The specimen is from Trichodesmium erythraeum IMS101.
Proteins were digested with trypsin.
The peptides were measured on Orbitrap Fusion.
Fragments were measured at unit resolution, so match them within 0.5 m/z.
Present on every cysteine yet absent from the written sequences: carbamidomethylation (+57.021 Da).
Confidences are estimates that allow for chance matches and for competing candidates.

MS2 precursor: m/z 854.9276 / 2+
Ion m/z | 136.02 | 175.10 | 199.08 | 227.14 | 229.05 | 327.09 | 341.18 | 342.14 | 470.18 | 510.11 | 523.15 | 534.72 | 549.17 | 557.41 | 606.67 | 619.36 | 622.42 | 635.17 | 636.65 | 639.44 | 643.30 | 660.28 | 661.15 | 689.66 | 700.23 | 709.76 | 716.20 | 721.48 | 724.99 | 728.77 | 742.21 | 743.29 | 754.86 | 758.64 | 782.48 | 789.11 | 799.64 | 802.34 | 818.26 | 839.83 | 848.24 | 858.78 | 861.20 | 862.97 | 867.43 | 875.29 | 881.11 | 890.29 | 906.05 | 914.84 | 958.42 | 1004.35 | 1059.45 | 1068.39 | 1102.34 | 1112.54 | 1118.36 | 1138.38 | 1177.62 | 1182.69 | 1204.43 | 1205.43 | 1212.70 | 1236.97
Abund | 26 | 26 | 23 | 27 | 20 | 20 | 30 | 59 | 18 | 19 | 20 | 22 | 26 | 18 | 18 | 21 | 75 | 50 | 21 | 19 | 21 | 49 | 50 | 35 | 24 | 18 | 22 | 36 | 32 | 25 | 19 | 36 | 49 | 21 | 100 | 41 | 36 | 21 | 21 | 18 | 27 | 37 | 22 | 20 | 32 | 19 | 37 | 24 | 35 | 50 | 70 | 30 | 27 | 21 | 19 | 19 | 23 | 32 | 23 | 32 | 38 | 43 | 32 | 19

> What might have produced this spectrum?
ILDVSLNFM(+15.99)HGGSFR, almost certain, 99%

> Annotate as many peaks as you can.
y(1) 175.10, y(5) 523.15, y(6) 660.28, y(9) 1068.39, y(9)^2 534.72, y(11)^2 635.17, b(2) 227.14, b(3) 342.14, b(11)^2 622.42, y(6)-NH3 643.30, b(5)-H2O 510.11, a(2) 199.08

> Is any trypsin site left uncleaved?
It has none.

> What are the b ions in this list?
b2, b3 and b11.

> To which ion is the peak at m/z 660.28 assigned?
The m/z 660.28 peak is y(6), meaning the last 6 residues (HGGSFR), charge 1+.

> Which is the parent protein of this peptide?
C-methyltransferase (Tery_2265, Q112T1), residues 247 to 261.